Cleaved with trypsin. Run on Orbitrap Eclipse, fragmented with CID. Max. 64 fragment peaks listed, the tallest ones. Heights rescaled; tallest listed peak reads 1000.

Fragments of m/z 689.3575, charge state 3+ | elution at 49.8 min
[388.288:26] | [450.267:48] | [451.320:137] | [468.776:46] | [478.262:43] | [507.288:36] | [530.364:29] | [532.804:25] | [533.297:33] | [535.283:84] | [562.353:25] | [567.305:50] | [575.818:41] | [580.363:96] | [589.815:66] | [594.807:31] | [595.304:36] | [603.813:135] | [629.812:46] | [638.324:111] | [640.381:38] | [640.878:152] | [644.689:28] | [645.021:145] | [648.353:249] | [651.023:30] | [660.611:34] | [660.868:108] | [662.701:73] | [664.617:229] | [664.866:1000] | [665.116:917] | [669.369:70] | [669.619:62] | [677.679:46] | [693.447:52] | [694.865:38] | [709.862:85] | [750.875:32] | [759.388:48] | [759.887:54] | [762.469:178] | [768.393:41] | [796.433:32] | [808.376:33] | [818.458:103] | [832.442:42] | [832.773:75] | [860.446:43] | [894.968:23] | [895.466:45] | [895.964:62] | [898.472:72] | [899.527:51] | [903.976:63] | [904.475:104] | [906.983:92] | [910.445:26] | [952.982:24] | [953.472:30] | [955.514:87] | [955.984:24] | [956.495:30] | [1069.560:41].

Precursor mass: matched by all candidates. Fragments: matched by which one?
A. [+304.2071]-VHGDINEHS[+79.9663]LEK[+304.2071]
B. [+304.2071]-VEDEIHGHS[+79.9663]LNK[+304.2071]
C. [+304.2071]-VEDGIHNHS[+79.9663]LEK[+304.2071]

C, namely [+304.2071]-VEDGIHNHS[+79.9663]LEK[+304.2071].

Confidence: 0.99
Annotation:
648.353 b3
762.469 y4-H3PO4
451.320 y1
603.813 b8^2
638.324 b9-H3PO4^2
660.868 y9-H3PO4^2
818.458 b5
580.363 y2
955.514 b6
709.862 y9^2
535.283 b7^2
759.887 b11-H3PO4^2 iso1
693.447 y3
899.527 y5-H3PO4
450.267 y5-H3PO4^2
759.388 b11-H3PO4^2
478.262 b6^2
860.446 y4
575.818 y7-H3PO4^2
1069.560 b7
694.865 b10-H3PO4^2
507.288 y6-H3PO4^2
595.304 b8-NH3^2
808.376 b11^2
594.807 b8-H2O^2
562.353 y2-H2O